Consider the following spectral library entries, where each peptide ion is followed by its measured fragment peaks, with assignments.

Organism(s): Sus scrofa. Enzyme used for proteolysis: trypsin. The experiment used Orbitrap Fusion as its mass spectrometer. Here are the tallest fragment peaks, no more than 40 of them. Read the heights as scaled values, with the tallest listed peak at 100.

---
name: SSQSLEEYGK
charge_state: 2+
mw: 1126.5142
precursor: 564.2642
x: [129.066, 129.102, 147.076, 147.112, 157.061, 175.071, 199.071, 201.087, 204.134, 207.113, 216.098, 226.082, 275.208, 285.119, 297.119, 365.182, 367.198, 426.714, 457.716, 468.228, 477.233, 496.241, 512.237, 546.749, 555.261, 607.273, 622.801, 625.283, 631.314, 661.351, 687.857, 715.362, 723.376, 738.366, 805.278, 825.398, 894.324, 910.335, 936.431, 953.455]
i: [14, 22, 21, 12, 7, 20, 7, 11, 22, 43, 11, 14, 17, 9, 8, 8, 31, 7, 8, 48, 7, 22, 8, 7, 13, 8, 9, 41, 20, 8, 20, 13, 23, 31, 8, 100, 34, 7, 20, 18]
ion: [null, "y1-18", "a2", "y1", "b2-18", "b2", null, null, "y2", null, "SQ internal", null, null, "b3-18", null, null, "y3", null, null, "y8-18(2+)", "y8(2+)", "y4", "y9-17(2+)", null, "prec-18(2+)", "y5-18", null, "y5", null, null, null, null, null, "y6", null, "y7", null, null, "y8-17", "y8"]
Assignment confidence: confident, 99%